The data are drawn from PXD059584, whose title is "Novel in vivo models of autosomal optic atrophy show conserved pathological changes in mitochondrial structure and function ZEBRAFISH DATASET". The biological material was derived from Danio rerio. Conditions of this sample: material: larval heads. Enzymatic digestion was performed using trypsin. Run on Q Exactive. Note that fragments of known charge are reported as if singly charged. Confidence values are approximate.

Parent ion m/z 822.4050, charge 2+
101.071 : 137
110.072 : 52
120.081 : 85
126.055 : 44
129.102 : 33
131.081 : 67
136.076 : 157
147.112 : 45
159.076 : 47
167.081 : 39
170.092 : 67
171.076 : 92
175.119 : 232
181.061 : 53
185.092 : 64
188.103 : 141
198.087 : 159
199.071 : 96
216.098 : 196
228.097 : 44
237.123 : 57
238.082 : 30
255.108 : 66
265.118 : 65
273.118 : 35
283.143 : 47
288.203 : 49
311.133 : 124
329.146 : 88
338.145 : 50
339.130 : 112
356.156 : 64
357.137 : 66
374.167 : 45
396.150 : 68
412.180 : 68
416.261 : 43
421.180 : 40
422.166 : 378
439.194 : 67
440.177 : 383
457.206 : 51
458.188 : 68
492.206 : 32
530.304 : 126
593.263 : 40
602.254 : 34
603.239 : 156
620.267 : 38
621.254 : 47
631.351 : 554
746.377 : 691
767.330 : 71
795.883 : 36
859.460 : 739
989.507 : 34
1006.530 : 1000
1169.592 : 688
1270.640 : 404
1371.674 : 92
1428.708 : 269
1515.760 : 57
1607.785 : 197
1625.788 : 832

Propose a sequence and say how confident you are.
QSGTTYFIDTNQLR
How sure: high, 99%

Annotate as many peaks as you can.
175.12 → y1
288.20 → y2
416.26 → y3
530.30 → y4
631.35 → y5
746.38 → y6
859.46 → y7
1006.53 → y8
1169.59 → y9
1270.64 → y10
1428.71 → y12
216.10 → b2
273.12 → b3
374.17 → b4
989.51 → y8-NH3
198.09 → b2-H2O
199.07 → b2-NH3
255.11 → b3-H2O
356.16 → b4-H2O
357.14 → b4-NH3
457.21 → b5-H2O
458.19 → b5-NH3
620.27 → b6-H2O
621.25 → b6-NH3
767.33 → b7-H2O
101.07 → a1
188.10 → a2
131.08 → int. GT-CO
159.08 → int. GT
237.12 → int. TY-CO
265.12 → int. TY
120.08 → Imm-F
136.08 → Imm-Y